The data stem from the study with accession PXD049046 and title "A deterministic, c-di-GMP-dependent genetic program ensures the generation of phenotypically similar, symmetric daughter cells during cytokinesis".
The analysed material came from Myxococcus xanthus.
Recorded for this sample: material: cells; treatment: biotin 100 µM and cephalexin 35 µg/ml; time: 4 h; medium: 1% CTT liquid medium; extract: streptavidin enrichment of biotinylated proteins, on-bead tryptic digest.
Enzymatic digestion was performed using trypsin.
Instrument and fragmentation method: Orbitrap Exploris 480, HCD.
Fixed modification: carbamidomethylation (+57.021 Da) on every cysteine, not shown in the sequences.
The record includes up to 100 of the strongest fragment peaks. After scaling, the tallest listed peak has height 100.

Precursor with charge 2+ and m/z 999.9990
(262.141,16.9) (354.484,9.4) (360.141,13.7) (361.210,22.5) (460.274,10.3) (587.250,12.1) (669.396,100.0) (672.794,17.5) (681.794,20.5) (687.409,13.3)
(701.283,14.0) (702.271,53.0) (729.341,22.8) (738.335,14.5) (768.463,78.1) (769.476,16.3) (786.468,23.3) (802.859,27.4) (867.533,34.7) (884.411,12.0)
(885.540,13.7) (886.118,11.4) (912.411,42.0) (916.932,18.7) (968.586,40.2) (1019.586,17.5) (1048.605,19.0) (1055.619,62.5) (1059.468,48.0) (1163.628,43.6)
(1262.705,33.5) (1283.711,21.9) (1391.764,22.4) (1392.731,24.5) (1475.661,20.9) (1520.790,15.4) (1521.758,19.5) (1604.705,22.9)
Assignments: y_2 = 262.141 | y_3 = 361.210 | y_4 = 460.274 | y_6 = 687.409 | y_7 = 786.468 | y_8 = 885.540 | y_9 = 1048.605 | y_10 = 1163.628 | y_11 = 1262.705 | y_12 = 1391.764 | y_13 = 1520.790 | y_6-H2O = 669.396 | y_7-H2O = 768.463 | y_8-H2O = 867.533 | int(TEE) = 360.141
Suggested sequence: FTTEEEVDYVVNLVVDK
Probability: 0.99
Modifications: none | Precursor mass error: +0.0 ppm | Matched intensity: 45% | Precursor neutral mass: 1997.983 Da | Residues the ladder does not order: F1-E4, N12-L13, D16-K17
Further peaks fit a co-eluting peptide: RDDAEDPIFSDTLELDLSTVVPSLAGPK (3+, m/z 1000.84): b_6 = 702.271 | b_8 = 912.411 | y_10 = 968.586 | y_11 = 1055.619 | b_13 = 1475.661 | b_14 = 1604.705